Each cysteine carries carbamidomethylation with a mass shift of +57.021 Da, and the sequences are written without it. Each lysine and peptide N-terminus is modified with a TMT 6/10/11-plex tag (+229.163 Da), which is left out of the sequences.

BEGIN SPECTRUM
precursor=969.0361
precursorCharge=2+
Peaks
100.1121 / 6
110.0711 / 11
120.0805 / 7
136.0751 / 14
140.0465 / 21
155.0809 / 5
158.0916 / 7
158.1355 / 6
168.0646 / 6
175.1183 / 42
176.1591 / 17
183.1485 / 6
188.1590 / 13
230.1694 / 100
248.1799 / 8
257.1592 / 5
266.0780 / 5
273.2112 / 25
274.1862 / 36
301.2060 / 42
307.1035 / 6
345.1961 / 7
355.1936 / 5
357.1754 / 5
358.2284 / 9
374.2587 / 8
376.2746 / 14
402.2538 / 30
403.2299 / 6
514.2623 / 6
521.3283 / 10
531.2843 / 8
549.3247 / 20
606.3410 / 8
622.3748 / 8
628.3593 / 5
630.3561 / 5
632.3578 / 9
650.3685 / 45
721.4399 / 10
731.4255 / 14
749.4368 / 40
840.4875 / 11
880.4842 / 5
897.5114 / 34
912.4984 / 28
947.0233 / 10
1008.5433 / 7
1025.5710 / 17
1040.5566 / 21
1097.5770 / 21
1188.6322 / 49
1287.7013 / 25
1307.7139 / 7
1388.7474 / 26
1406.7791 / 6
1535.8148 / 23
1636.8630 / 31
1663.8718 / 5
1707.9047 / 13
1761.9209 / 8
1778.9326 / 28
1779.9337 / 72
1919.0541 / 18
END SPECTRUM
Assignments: 120.0805 (immonium F) | 136.0751 (immonium Y) | 155.0809 (internal GP) | 158.0916 (y1-NH3+) | 175.1183 (y1+) | 230.1694 (tag ion) | 257.1592 (y2-NH3+) | 273.2112 (a1+) | 274.1862 (y2+) | 301.2060 (b1+) | 357.1754 (internal VQE) | 374.2587 (a2+) | 402.2538 (b2+) | 403.2299 (y3+) | 514.2623 (y4-NH3+) | 521.3283 (a3+) | 531.2843 (y4+) | 549.3247 (b3+) | 622.3748 (a4+) | 630.3561 (y5+) | 632.3578 (b4-H2O+) | 650.3685 (b4+) | 721.4399 (a5+) | 731.4255 (b5-H2O+) | 749.4368 (b5+) | 840.4875 (y7+) | 880.4842 (y8-NH3+) | 897.5114 (y8+) | 912.4984 (b6+) | 1008.5433 (y9-NH3+) | 1025.5710 (y9+) | 1040.5566 (b7+) | 1097.5770 (b8+) | 1188.6322 (y10+) | 1287.7013 (y11+) | 1307.7139 (b10+) | 1388.7474 (y12+) | 1406.7791 (b11+) | 1535.8148 (y13+) | 1636.8630 (y14+) | 1663.8718 (b13+)
Best match: ATFTVYQGPLVQEVR
Probability correct: 99%
Modifications: only the fixed ones | Elemental formula: C86[13C]4H142N21[15N]O25 | Bond coverage: 13 of 14 | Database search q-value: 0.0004 | From protein: Alpha-mannosidase (NEMVEDRAFT_v1g244860, A7SFA1) | Location: 654-668 | Taxon: Nematostella vectensis | Residues the ladder does not order: P9-L10

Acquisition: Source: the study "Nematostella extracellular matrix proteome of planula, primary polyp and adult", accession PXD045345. This sample is of Nematostella vectensis origin. Conditions of this sample: material: decellularized mesoglea (extracellular matrix). The proteins had been digested by trypsin. Spectra were acquired on Q Exactive.